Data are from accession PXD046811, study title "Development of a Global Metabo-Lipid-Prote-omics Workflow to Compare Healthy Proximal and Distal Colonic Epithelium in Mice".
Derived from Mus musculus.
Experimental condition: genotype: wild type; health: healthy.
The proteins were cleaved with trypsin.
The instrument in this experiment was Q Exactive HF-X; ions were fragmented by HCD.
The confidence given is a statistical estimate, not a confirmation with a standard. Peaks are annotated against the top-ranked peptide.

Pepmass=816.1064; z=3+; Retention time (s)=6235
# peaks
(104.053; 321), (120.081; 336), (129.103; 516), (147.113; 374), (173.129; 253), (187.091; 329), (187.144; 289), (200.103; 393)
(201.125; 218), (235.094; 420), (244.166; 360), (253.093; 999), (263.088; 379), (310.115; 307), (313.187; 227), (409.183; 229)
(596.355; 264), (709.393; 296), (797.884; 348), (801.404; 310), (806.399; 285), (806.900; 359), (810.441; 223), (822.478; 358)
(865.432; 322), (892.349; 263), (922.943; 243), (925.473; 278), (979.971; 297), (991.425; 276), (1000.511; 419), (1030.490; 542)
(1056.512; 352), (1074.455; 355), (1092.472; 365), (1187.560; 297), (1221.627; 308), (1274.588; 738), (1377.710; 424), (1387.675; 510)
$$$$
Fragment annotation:
147.113 → y1
709.393 → y6
822.478 → y7
201.125 → b2
1000.511 → b9
129.103 → y1-H2O
173.129 → a2
810.441 → prec-NH3(3+)
120.081 → immonium F
ID: TVVKPC[+57.0215]SLDPATQNLITNIFSK
Estimated confidence: 0.60
Lower-ranked matches: something unlisted (0.40)
Another precursor seems to contribute: MMVDKDGDVTITNDGATILSMMDVDHQIAK, 4+, precursor 816.89. Ions: b2 263.088, y5 596.355, b9 991.425, b10 1092.472, y10 1187.560, y11 1274.588, y12 1387.675